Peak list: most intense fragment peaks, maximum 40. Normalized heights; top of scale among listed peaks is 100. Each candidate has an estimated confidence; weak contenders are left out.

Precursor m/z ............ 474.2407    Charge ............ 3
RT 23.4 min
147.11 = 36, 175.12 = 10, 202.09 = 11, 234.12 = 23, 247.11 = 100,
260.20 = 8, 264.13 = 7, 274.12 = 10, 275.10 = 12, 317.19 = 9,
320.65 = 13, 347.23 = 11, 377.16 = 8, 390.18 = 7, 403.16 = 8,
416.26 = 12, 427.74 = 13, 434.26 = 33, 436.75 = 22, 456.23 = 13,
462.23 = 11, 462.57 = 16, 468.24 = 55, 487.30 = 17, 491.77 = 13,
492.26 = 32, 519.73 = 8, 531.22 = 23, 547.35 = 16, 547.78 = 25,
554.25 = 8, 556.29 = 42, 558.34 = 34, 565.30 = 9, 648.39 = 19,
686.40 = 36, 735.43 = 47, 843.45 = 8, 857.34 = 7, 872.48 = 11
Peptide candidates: {"QYEQHSTLSSLK": "99%"}
PTMs: none
Molecular formula: C61H97N17O22
Intensity explained: 54%
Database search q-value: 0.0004
Measured neutral mass: 1419.700 Da
Peak labels: 147.11 -> y1, 260.20 -> y2, 264.13 -> a2, 274.12 -> b2-H2O, 275.10 -> b2-NH3, 347.23 -> y3, 403.16 -> b3-H2O, 427.74 -> y8-H2O^2, 434.26 -> y4, 436.75 -> y8^2, 468.24 -> precursor-H2O^3, 491.77 -> y9-H2O^2, 492.26 -> y9-NH3^2, 531.22 -> b4-H2O, 547.35 -> y5, 556.29 -> y10-H2O^2, 565.30 -> y10^2, 648.39 -> y6, 735.43 -> y7, 857.34 -> b7-NH3, 872.48 -> y8

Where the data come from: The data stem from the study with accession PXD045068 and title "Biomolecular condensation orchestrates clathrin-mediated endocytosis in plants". The sample comes from Arabidopsis thaliana. Experimental condition: strain: PSB-D; material: cell suspension culture. Digested with trypsin. The spectra were recorded on Q Exactive.